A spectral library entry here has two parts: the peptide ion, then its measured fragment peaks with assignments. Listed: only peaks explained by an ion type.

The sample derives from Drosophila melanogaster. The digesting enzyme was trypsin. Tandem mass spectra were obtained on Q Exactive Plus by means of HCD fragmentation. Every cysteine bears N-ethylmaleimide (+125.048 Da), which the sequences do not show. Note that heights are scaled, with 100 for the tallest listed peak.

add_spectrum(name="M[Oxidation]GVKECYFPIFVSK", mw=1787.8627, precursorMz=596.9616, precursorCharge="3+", ions=[(129.102, 28, "y1-H2O"), (130.087, 27, "y1-NH3"), (136.076, 51, "Imm-Y"), (147.113, 11, "y1"), (234.145, 19, "y2"), (345.713, 24, "y6²⁺"), (358.213, 23, "int FPI"), (457.281, 10, "int PIFV"), (480.282, 22, "y4"), (593.366, 14, "y5"), (690.419, 100, "y6"), (789.328, 19, "b6"), (837.484, 10, "y7"), (952.390, 30, "b7")])
Chance of being right: 99%

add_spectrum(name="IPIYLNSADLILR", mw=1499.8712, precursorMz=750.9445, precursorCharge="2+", ions=[(136.076, 66, "Imm-Y"), (175.119, 100, "y1"), (183.149, 46, "a2"), (211.144, 63, "b2"), (694.401, 42, "y12²⁺"), (901.512, 36, "y8"), (1014.594, 40, "y9"), (1177.658, 65, "y10"), (1290.742, 24, "y11")])
Chance of being right: 99%

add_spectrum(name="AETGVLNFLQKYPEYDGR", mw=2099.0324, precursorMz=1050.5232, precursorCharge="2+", ions=[(175.119, 13, "y1"), (201.087, 7, "b2"), (232.141, 67, "y2"), (258.145, 8, "int TGV"), (341.145, 7, "b4-H2O"), (347.167, 7, "y3"), (359.155, 9, "b4"), (375.202, 8, "int LNF"), (430.231, 13, "a5"), (458.225, 19, "b5"), (510.230, 15, "y4"), (668.324, 7, "b7-NH3"), (736.327, 100, "y6"), (765.373, 9, "y12²⁺"), (815.395, 10, "b8-NH3"), (821.912, 12, "y13²⁺"), (832.418, 12, "b8"), (899.389, 52, "y7"), (899.959, 12, "y15²⁺"), (927.490, 7, "b9-H2O"), (928.478, 8, "b9-NH3"), (950.485, 36, "y16²⁺"), (1027.485, 33, "y8"), (1041.518, 11, "precursor-H2O²⁺"), (1042.013, 31, "precursor-NH3²⁺"), (1073.561, 7, "b10"), (1138.522, 8, "y9-NH3"), (1155.542, 30, "y9"), (1268.629, 28, "y10"), (1364.727, 34, "b12"), (1415.697, 20, "y11"), (1512.718, 9, "y12-NH3"), (1529.736, 39, "y12"), (1590.810, 7, "b14"), (1642.825, 28, "y13"), (1868.906, 18, "b16")])
Chance of being right: 99%

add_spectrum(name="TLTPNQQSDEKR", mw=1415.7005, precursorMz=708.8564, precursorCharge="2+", ions=[(175.119, 9, "y1"), (187.144, 28, "a2"), (215.139, 33, "b2"), (303.214, 16, "y2"), (316.187, 16, "b3"), (502.741, 10, "y8²⁺"), (542.756, 11, "y9-NH3²⁺"), (551.268, 100, "y9²⁺"), (592.787, 22, "y10-H2O²⁺"), (601.793, 58, "y10²⁺"), (699.853, 16, "precursor-H2O²⁺"), (700.350, 17, "precursor-NH3²⁺"), (890.431, 11, "y7"), (1101.528, 50, "y9"), (1202.574, 11, "y10")])
Chance of being right: 99%